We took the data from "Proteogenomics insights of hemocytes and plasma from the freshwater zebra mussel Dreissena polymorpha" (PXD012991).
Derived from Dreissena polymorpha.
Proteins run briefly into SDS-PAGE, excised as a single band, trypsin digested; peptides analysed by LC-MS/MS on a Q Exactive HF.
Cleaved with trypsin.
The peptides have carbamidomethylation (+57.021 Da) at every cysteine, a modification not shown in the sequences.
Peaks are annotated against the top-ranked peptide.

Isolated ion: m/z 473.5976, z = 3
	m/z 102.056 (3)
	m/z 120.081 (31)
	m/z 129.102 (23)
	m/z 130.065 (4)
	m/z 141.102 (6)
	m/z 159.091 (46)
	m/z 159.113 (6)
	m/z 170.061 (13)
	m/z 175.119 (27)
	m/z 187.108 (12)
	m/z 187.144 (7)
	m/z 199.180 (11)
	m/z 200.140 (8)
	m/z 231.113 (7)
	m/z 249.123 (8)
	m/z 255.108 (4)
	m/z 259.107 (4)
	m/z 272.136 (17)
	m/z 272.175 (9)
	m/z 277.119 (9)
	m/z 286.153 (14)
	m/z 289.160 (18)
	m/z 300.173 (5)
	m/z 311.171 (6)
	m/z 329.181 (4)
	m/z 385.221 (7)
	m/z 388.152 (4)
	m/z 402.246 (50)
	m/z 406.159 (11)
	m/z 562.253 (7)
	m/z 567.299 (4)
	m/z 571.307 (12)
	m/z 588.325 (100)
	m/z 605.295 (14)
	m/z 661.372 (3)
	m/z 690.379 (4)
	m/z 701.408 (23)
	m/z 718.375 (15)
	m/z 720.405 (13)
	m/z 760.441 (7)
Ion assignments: 175.119 [y1 +R]; 289.160 [y2 +N]; 402.246 [y3 +L]; 588.325 [y4 +W]; 701.408 [y5 +I]; 200.140 [b2 +AK]; 329.181 [b3 +E]; 605.295 [b5 +FE]; 718.375 [b6 +I]; 272.136 [y2-17]; 385.221 [y3-17]; 286.153 [y4-17^2]; 311.171 [b3-18]; 690.379 [a6]; 249.123 [EF-28 internal]; 259.107 [EF-18 internal]; 277.119 [EF internal]; 388.152 [EFE-18 internal]; 406.159 [EFE internal]; 102.056 [immonium E]; 120.081 [immonium F]; 159.091 [immonium W]
Suggested sequence: AKEFEIIWLNR (prob. 0.99)
PTMs: none; Calculated mass: 1417.7718 Da; Error: -0.6 ppm; Intensity explained: 74%; Cleavages seen: 8 of 10; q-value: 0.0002; Species: Dreissena polymorpha; Measured neutral mass: 1417.771 Da